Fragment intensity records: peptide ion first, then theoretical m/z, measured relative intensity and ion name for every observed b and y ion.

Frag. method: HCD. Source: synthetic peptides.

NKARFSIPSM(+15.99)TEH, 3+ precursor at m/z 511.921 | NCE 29
156.0768 519 y1
243.1452 30 b2
267.1049 40 y4++
285.1194 50 y2
309.1795 20 b5++
352.6956 140 b6++
359.1472 999 y6++
386.1670 60 y3
409.2376 300 b7++
415.6893 20 y7++
457.7640 40 b8++
470.2834 10 b4
533.2025 60 y4
574.7977 10 b10++
610.7900 30 y10++
620.2344 180 y5
625.3215 20 b11++
646.3086 310 y11++
689.8428 40 b12++
704.3839 150 b6
710.3561 50 y12++
717.2872 629 y6
817.4679 340 b7

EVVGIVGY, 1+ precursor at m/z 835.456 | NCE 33
182.0812 100 y1
229.1183 390 b2
239.1026 110 y2
328.1867 190 b3
338.1711 180 y3
385.2082 999 b4
451.2551 20 y4
498.2922 509 b5
508.2766 20 y5
597.3607 40 b6
607.3450 30 y6
654.3821 30 b7

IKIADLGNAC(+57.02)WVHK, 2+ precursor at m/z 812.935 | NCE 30
147.1128 140 y1
242.1863 879 b2
284.1717 809 y2
355.2704 579 b3
383.2401 220 y3
413.2451 80 b8++
426.3075 150 b4
486.2294 20 y8++
541.3344 420 b5
542.7715 40 y9++
569.3195 300 y4
600.2849 80 y10++
621.8186 30 b11++
635.8035 80 y11++
654.4185 190 b6
692.3455 330 y12++
711.4399 40 b7
729.3501 200 y5
739.8823 170 b13++
756.3930 500 y13++
800.3872 210 y6
825.4828 50 b8
896.5200 30 b9
914.4301 200 y7
971.4516 999 y8
1056.5507 60 b10
1084.5356 609 y9
1199.5626 549 y10
1242.6300 80 b11
1270.5997 989 y11
1341.6984 230 b12
1383.6838 869 y12
1478.7573 40 b13

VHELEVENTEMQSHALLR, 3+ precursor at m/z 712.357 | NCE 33
175.1190 310 y1
237.1346 999 b2
240.1343 100 b4++
288.2030 100 y2
305.1952 50 y5++
366.1772 549 b3
401.2871 160 y3
412.7405 30 y7++
472.3242 290 y4
478.2607 120 y8++
479.2613 110 b4
526.2563 30 b9++
542.7820 40 y9++
593.3058 100 y10++
608.3038 270 b5
609.3831 260 y5
650.3273 100 y11++
696.4152 549 y6
707.3723 200 b6
714.8486 160 y12++
764.3828 110 y13++
824.4737 410 y7
828.9041 120 y14++
836.4149 140 b7
885.4462 210 y15++
949.9675 130 y16++
950.4578 260 b8
955.5142 549 y8
1051.5055 40 b9
1084.5568 260 y9
1180.5481 40 b10
1185.6045 190 y10
1299.6473 140 y11
1428.6899 90 y12

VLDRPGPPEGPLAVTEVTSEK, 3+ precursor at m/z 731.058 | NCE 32
147.1128 80 y1
213.1598 160 b2
276.1554 50 y2
291.1739 10 b5++
328.1867 30 b3
363.1874 230 y3
368.2110 210 b7++
397.2005 20 y7++
416.7374 50 b8++
464.2351 360 y4
481.2587 60 b9++
484.2878 300 b4
509.7694 270 b10++
558.2958 320 b11++
563.3035 270 y5
581.3406 20 b5
587.3217 160 y11++
614.8379 190 b12++
615.8325 60 y12++
638.3621 300 b6
650.3564 250 b13++
692.3461 300 y6
699.8906 40 b14++
728.8801 20 y14++
735.4148 70 b7
777.4065 110 y15++
793.3938 999 y7
805.9172 10 y16++
854.4436 40 y17++
892.4622 829 y8
932.4942 70 y18++
961.5101 440 b9
963.4993 889 y9
990.0076 430 y19++
1018.5316 859 b10
1046.5497 160 y20++
1076.5834 160 y10
1115.5844 10 b11
1173.6361 110 y11
1228.6685 70 b12
1230.6576 120 y12
1299.7056 100 b13
1359.7002 40 y13
1398.7739 20 b14
1456.7529 40 y14

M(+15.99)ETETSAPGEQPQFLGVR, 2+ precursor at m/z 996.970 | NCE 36
175.1190 110 y1
274.1874 20 y2
277.0853 310 b2
331.2088 110 y3
378.1329 140 b3
444.2929 80 y4
507.1755 30 b4
591.3613 50 y5
614.3276 30 y11++
719.4199 20 y6
816.4727 320 y7
944.5312 160 y8
1073.5739 30 y9
1130.5953 80 y10
1227.6481 999 y11
1298.6852 150 y12
1385.7172 170 y13
1486.7649 100 y14
1615.8075 40 y15
1716.8551 20 y16

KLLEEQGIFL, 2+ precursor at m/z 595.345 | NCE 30
132.1019 180 y1
242.1863 10 b2
279.1703 849 y2
355.2704 40 b3
371.2107 20 b6++
399.7214 70 b7++
456.2635 10 b8++
484.3130 40 b4
577.3344 20 y5
613.3555 50 b5
706.3770 10 y6
741.4141 60 b6
798.4356 460 b7
911.5197 999 b8
1058.5880 220 b9

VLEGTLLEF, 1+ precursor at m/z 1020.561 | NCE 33
166.0863 73 y1
213.1598 781 b2
295.1288 182 y2
342.2024 490 b3
399.2238 200 b4
408.2129 109 y3
500.2715 999 b5
613.3555 963 b6
679.3661 73 y6
726.4396 182 b7
855.4822 91 b8

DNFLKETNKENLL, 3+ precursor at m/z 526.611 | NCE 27
132.1019 949 y1
230.0771 759 b2
245.1860 140 y2
377.1456 320 b3
490.2296 90 b4
544.8010 200 y9++
601.3430 529 y10++
616.3665 60 y5
667.3228 539 b11++
674.8772 999 y11++
723.8648 400 b12++
730.4094 100 y6
731.8986 50 y12++
747.3672 70 b6
831.4570 70 y7
848.4149 40 b7
960.4996 60 y8
962.4578 60 b8

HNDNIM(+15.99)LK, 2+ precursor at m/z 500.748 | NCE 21
147.1128 220 y1
252.1091 579 b2
260.1969 190 y2
367.1360 180 b3
371.1529 240 b6++
407.2323 110 y3
427.6949 30 b7++
432.2182 40 y7++
481.1790 40 b4
520.3163 40 y4
594.2631 150 b5
634.3593 140 y5
741.2985 240 b6
749.3862 450 y6
854.3825 220 b7
863.4291 999 y7